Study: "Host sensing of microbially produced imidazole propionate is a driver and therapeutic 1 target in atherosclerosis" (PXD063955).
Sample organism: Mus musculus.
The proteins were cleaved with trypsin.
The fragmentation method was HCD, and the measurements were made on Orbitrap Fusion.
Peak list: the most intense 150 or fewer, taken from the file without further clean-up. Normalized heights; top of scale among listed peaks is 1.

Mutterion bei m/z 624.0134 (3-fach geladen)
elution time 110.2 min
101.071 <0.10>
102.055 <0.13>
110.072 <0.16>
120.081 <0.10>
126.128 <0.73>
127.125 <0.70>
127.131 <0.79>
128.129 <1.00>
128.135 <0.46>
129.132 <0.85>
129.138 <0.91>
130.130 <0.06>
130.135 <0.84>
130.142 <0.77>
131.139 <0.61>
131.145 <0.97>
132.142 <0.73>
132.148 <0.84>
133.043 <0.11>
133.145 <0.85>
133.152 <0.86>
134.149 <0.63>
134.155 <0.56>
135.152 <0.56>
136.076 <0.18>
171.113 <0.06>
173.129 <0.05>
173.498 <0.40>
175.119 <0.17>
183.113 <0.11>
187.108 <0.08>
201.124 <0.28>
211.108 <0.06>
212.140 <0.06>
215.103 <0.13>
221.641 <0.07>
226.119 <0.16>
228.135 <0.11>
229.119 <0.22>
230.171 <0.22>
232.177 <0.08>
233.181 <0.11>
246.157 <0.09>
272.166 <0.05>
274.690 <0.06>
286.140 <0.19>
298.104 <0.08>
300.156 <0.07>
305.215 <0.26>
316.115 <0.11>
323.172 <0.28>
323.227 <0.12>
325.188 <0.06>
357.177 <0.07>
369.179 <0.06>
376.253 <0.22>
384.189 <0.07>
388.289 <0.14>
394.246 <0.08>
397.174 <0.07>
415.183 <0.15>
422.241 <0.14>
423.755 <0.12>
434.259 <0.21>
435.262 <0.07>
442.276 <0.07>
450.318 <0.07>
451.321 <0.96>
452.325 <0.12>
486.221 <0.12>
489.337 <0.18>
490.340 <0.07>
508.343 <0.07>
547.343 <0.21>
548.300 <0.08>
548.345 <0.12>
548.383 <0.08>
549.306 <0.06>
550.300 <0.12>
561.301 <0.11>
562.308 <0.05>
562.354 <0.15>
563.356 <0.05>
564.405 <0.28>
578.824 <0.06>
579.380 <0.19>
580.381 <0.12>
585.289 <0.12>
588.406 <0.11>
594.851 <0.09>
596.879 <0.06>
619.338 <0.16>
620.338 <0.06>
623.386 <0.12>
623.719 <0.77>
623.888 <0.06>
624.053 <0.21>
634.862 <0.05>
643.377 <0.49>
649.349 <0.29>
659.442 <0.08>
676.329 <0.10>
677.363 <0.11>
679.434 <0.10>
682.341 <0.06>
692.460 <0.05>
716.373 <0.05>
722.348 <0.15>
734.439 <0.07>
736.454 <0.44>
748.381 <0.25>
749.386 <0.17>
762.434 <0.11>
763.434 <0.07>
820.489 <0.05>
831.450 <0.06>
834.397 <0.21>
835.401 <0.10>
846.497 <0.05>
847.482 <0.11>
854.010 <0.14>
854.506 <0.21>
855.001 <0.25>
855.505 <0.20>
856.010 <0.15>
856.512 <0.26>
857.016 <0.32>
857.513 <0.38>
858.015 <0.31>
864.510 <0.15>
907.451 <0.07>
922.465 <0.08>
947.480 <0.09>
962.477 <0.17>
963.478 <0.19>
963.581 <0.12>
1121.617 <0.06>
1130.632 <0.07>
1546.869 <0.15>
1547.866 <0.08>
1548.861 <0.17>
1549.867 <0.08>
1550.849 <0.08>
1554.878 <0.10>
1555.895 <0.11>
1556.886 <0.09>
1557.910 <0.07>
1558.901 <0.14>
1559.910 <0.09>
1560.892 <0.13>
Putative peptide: VEADVAPPQVQGDLK(tmtpro) (99%)
Elemental formula: C76[13C]7H137N19[15N]2O27
Calculated mass: 1869.0168 Da
Precursor error: +0.8 ppm
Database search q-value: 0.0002
Species: Mus musculus
Peak labels: 101.071 [imm(Q)]; 102.055 [imm(E)]; 126.128 [tag reporter]; 127.125 [tag reporter]; 127.131 [tag reporter]; 128.129 [tag reporter]; 128.135 [tag reporter]; 129.132 [tag reporter]; 129.138 [tag reporter]; 130.130 [tag reporter]; 130.135 [tag reporter]; 130.142 [tag reporter]; 131.139 [tag reporter]; 131.145 [tag reporter]; 132.142 [tag reporter]; 132.148 [tag reporter]; 133.145 [tag reporter]; 133.152 [tag reporter]; 134.149 [tag reporter]; 134.155 [tag reporter]; 135.152 [tag reporter]; 201.124 [a2]; 211.108 [b2-H2O]; 229.119 [b2]; 286.140 [ADV internal]; 298.104 [EAD-H2O internal]; 300.156 [b3]; 305.215 [whole tag]; 316.115 [EAD internal]; 323.172 [PPQ internal]; 325.188 [PQV internal]; 357.177 [ADVA internal]; 397.174 [b4-H2O]; 415.183 [b4]; 422.241 [PPQV internal]; 423.755 [y5-H2O++]; 451.321 [y1]; 452.325 [y1 M+1]; 550.300 [PPQVQ internal]; 564.405 [y2]; 585.289 [b6]; 594.851 [y8++]; 634.862 [y9-NH3++]; 643.377 [y9++]; 679.434 [y3]; 682.341 [b7]; 736.454 [y4]; 846.497 [y5-H2O]; 847.482 [y5-NH3]; 864.510 [y5]; 907.451 [b9]; 963.581 [y6]